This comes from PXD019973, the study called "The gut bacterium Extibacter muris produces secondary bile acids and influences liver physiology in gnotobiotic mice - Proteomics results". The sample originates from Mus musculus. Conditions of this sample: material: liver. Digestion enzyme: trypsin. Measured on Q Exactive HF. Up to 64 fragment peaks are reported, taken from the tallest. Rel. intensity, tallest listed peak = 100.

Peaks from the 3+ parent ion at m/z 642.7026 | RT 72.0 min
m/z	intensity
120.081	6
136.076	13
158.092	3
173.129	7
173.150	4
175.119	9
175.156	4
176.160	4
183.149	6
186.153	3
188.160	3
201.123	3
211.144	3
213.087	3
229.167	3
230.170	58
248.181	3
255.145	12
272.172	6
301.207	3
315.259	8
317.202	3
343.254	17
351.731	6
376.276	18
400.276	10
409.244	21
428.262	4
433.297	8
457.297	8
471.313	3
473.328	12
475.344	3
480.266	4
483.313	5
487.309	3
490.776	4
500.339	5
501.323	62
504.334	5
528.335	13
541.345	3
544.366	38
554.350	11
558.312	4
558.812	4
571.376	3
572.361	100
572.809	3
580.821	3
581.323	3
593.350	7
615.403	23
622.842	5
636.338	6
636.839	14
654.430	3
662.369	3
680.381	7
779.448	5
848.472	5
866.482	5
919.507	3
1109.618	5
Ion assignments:
376.276,y1 +K[TMT6plex]
433.297,y2 +G
504.334,y3 +A
317.202,b1 +[TMT6plex]-S
480.266,b2 +Y
593.350,b3 +L
680.381,b4 +S
779.448,b5 +V
866.482,b6 +S
487.309,y3-NH3
662.369,b4-H2O
848.472,b6-H2O
919.507,b7-H2O
136.076,imm Y
230.170,intact tag
Proposed sequence: [TMT6plex]-SYLSVSAPLSSTAGK[TMT6plex] (prob. 0.90)
Chemical formula: C80[13C]8H146N18[15N]2O27 | Precursor mass error: -0.8 ppm | Explained intensity: 23% | Cleavages seen: 9 of 14 | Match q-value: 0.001 | From protein: LIM domain-containing protein 1 (Limd1, Q9QXD8) | Residues: 335-349 | Neutral mass: 1925.086 Da | Residues the ladder does not order: A7-T12